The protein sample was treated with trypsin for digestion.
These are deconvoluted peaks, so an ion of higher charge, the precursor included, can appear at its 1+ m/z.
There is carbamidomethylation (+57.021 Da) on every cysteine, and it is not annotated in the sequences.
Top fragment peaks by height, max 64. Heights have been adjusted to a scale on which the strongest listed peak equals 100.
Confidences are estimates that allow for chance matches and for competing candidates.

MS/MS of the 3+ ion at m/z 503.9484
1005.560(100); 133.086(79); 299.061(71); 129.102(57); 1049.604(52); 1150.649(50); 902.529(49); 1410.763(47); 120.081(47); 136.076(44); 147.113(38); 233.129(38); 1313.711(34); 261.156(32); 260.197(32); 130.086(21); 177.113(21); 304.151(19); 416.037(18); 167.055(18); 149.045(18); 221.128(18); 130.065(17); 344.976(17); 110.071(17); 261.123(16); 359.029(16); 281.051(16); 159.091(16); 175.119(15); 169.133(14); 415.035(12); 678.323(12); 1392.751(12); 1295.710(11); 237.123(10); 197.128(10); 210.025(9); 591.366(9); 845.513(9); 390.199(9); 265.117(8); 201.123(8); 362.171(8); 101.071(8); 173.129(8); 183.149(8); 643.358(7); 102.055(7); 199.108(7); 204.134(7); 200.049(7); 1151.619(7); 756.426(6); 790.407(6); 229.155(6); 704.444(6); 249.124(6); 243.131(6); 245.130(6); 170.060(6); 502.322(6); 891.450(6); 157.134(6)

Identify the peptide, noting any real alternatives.
VPYTFGGGTKLEIK
Match probability: 99%
Competing matches: -

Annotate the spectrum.
- 129.102: y1-H2O
- 1049.604: y10
- 1150.649: y11
- 902.529: y9
- 1410.763: y13
- 120.081: F immonium
- 136.076: Y immonium
- 147.113: y1
- 1313.711: y12
- 260.197: y2
- 130.086: y1-NH3
- 169.133: a2
- 1392.751: y13-H2O
- 1295.710: y12-H2O
- 197.128: b2
- 845.513: y8
- 362.171: int(PYT)
- 102.055: E immonium
- 502.322: y4

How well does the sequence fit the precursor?
Error -0.3 ppm vs. calculated m/z 503.9486.

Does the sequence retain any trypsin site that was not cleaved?
Cleavage was missed after K10, for a total of 1.